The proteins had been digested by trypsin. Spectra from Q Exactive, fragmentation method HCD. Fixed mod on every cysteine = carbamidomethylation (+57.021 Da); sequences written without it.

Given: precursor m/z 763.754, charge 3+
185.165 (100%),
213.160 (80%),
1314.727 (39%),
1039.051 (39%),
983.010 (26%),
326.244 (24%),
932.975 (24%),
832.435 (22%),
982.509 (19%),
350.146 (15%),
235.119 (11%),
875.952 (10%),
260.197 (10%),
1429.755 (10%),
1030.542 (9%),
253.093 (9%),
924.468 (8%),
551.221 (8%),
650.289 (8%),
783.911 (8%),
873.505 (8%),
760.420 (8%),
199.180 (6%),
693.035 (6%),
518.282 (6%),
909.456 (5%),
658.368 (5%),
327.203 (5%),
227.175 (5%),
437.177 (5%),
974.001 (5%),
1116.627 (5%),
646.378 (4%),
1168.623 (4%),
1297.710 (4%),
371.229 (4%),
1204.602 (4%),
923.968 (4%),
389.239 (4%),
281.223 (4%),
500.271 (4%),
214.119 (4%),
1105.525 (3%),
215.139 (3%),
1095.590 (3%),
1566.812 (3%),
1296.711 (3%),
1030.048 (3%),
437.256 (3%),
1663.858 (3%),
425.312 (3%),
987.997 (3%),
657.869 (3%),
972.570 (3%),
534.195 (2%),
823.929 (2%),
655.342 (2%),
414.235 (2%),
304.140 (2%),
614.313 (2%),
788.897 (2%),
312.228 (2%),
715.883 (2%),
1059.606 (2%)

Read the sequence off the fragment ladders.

The precursor's neutral mass is 2288.240 Da, given m/z 763.754 and charge 3+.

y series from the C-terminal end, starting value H2O + H+ (19.018):
y2 260.197: +241.179 = a gap that could be K + L/I
y3 389.239: +129.042 = E
y4 518.282: +129.043 = E
y5 646.378: +128.096 = K
y6 760.420: +114.042 = N
y7 873.505: +113.085 = L/I
y8 972.570: +99.065 = V
y9 1059.606: +87.036 = S
y10 1116.627: +57.021 = G
y12 1314.727: +198.100 = a gap that could be P + T
y13 1429.755: +115.028 = a gap consistent with D
y14 1566.812: +137.057 = H
y15 1663.858: +97.046 = P
From the final y ion to the full peptide (MH+): 625.39 = a gap that this step does not resolve

We read the b series from the N-terminus, starting from a proton (1.007):
b2 213.160: +212.153 = a gap that could be L/I + V
b3 326.244: +113.084 = L/I
b4 425.312: +99.068 = V

Between the cleavages of b 425.312 and y 1663.858, by the precursor mass: 201.08 = a gap that could be N + S

These singly charged ions give only part of the sequence: {212.153}LV{201.08}PH{115.028}{198.100}GSVLNKEE{241.179}. L stands for leucine or isoleucine, which have the same mass.

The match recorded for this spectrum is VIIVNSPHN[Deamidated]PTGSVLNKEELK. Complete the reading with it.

- VI: calculated 212.152, observed 212.153
- NS: calculated 201.075, observed 201.08
- N[Deamidated]: calculated 115.027, observed 115.028
- PT: calculated 198.100, observed 198.100
- LK: calculated 241.179, observed 241.179
The whole peptide comes to 2288.238 Da, against 2288.240 measured.

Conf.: 99%
Fragment annotation: 185.165 -> a2, 213.160 -> b2, 1314.727 -> y12, 1039.051 -> y19++, 983.010 -> y18++ isotope, 326.244 -> b3, 932.975 -> y17++, 832.435 -> y15++, 982.509 -> y18++, 350.146 -> internal PHN[Deamidated], 235.119 -> internal PH, 875.952 -> y16++, 260.197 -> y2, 1429.755 -> y13, 1030.542 -> y19-NH3++, 253.093 -> internal HN[Deamidated], 924.468 -> y17-NH3++, 783.911 -> y14++, 873.505 -> y7, 760.420 -> y6, 199.180 -> internal II-CO, 693.035 -> y19+++, 518.282 -> y4, 327.203 -> internal IVN, 227.175 -> internal II, 437.177 -> internal SPHN[Deamidated], 974.001 -> y18-NH3++, 1116.627 -> y10, 646.378 -> y5, 1297.710 -> y12-NH3, 371.229 -> y3-H2O, 923.968 -> y17-H2O++, 389.239 -> y3, 500.271 -> y4-H2O, 214.119 -> internal VN, 1095.590 -> y20++, 1566.812 -> y14, 1296.711 -> y12-H2O, 1030.048 -> y19-H2O++, 437.256 -> y7++, 1663.858 -> y15, 425.312 -> b4, 657.869 -> y12++, 972.570 -> y8, 823.929 -> y15-NH3++, 655.342 -> y18+++, 414.235 -> internal IVNS, 1059.606 -> y9